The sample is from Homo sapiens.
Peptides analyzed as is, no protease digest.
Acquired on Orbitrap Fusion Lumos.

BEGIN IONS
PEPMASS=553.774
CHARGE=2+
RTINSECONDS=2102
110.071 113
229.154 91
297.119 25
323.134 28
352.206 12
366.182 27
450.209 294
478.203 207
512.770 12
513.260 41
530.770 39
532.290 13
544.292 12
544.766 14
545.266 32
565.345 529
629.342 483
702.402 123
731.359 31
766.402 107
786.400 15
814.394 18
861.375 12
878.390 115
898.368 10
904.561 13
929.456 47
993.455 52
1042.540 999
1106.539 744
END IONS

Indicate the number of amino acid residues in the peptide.
Length: 9 residues.

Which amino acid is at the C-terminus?
Leucine or isoleucine, symbol L/I.

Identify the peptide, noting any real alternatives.
1. [Gln->pyro-Glu]-QTQHPRM[Oxidation]PL [99%]

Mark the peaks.
110.071,imm H
229.154,y2
323.134,b3-H2O
366.182,b6++
450.209,a4
478.203,b4
532.290,y4
544.766,precursor-H2O++
565.345,y5-CH4SO
629.342,y5
702.402,y6-CH4SO
731.359,b6
766.402,y6
814.394,b7-CH4SO
878.390,b7
1106.539,precursor